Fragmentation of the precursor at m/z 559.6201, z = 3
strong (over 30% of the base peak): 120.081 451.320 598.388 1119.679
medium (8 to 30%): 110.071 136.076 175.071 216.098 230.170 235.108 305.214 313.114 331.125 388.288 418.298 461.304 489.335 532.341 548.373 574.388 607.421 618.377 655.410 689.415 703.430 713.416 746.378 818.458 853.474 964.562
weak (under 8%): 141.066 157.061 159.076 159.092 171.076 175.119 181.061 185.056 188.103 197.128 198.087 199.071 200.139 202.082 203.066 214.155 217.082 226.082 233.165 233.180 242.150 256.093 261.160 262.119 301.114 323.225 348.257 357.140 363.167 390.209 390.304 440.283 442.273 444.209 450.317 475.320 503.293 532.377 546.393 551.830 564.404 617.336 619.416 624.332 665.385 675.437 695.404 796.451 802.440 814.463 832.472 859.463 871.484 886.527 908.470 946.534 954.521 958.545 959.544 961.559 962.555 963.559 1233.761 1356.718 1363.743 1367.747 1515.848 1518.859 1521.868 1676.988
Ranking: {"DSQLFNTGTDFK(tmtpro)": 0.99}
Molecular formula: C68[13C]7H114N16[15N]2O25; Calculated monoisotopic mass: 1675.8378 Da; Precursor mass error: +0.4 ppm; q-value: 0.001; Protein: Similar to CG31653-PA, isoform CRA_a (Bltp3b, A6IFS5); Location: 1359-1370; Measured neutral mass: 1675.838 Da; Stretches of unproven order: D1-S2, F5-T7
Explained peaks:
Imm-F: 120.081
internal-TG-H2O: 141.066
internal-TG: 159.076
a2: 175.071
b2-H2O: 185.056
internal-SQ-CO: 188.103
internal-SQ-H2O: 198.087
internal-TD-H2O: 199.071
b2: 203.066
internal-QL-CO: 214.155
internal-SQ: 216.098
internal-TD: 217.082
internal-LF-CO: 233.165
internal-QL: 242.150
internal-LF: 261.160
internal-FN: 262.119
tag ion: 305.214
b3-H2O: 313.114
b3: 331.125
internal-FNT: 363.167
b4: 444.209
y1: 451.320
y2: 598.388
y3-H2O: 695.404
y3: 713.416
y4-H2O: 796.451
y4: 814.463
y5-H2O: 853.474
y5: 871.484
y6-H2O: 954.521

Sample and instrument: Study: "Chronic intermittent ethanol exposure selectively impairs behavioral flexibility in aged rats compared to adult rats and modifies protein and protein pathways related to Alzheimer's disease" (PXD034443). Organism(s): Rattus norvegicus. Sample details: material: hippocampus; time: young adult (8 weeks old at start); tmt mix: ethanol gavage and water gavage rats; fraction: 17. The peptides result from digestion with trypsin. Recorded on Q Exactive HF.